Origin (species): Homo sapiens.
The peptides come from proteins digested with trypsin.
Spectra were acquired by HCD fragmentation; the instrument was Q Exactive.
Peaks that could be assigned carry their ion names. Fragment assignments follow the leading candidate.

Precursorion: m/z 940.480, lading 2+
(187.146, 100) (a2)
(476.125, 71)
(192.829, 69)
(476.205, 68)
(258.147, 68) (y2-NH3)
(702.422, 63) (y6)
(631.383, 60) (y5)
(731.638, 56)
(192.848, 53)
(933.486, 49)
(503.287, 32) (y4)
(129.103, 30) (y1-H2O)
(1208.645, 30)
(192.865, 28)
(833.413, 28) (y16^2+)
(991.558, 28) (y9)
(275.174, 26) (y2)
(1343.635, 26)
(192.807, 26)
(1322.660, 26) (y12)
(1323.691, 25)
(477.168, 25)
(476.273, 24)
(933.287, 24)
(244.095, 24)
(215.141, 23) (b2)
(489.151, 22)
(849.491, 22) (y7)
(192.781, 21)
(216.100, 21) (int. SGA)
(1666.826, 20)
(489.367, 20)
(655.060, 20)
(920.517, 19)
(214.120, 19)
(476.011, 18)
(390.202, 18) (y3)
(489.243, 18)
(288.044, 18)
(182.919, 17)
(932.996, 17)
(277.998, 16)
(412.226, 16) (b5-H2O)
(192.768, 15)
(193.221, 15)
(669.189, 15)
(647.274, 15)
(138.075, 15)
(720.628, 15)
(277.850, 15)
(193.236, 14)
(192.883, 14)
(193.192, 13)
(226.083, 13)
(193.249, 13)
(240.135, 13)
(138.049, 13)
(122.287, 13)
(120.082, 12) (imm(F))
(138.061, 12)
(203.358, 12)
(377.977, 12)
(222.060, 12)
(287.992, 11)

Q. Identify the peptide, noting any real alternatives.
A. TLSGAQDSEAAFAKLDQK, 0.99

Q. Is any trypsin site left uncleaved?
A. Yes; the enzyme missed 1, after K14.

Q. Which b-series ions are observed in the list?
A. b2.